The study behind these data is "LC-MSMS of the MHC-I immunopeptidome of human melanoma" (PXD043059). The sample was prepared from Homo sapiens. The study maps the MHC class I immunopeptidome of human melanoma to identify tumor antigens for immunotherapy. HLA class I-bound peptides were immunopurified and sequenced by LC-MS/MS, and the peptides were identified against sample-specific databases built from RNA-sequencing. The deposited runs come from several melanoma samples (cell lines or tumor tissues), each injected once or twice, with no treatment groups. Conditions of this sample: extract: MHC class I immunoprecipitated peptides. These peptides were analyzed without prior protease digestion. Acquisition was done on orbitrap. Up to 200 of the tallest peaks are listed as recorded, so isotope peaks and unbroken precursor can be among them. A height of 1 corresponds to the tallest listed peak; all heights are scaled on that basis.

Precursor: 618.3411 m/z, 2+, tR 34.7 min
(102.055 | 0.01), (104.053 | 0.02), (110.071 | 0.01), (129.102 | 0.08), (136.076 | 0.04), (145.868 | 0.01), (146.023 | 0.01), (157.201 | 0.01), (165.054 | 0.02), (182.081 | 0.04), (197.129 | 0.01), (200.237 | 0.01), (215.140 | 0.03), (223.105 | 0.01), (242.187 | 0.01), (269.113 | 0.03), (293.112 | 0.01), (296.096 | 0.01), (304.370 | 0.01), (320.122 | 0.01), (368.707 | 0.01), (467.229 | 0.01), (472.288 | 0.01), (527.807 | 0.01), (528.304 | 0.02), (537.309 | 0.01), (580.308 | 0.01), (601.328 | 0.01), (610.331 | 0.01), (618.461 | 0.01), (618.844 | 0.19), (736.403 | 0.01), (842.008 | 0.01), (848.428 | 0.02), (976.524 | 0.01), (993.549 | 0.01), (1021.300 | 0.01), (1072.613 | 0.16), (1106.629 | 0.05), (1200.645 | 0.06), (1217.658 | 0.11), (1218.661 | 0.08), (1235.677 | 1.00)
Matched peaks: a1 102.055 | Y immonium 136.076 | y1 182.081 | a2 215.140 | y2-18 293.112 | y5^2 368.707 | y3 467.229 | b8^2 527.807 | y4 580.308 | y5 736.403 | y6-17 848.428 | y7-17 976.524 | y7 993.549 | y8 1106.629 | parent 1235.677
First choice: ELKERIREY (90%)
Modified residues: none
Formula: C54H90N16O17
Theoretical neutral mass: 1234.6670 Da
Precursor mass error: +0.5 ppm
Source protein: Ankyrin repeat and LEM domain-containing protein 2 (ANKLE2, Q86XL3)
Residues: 463-471
Protein's organism: Homo sapiens
Order not shown by the fragments: K3-E4, R7-E8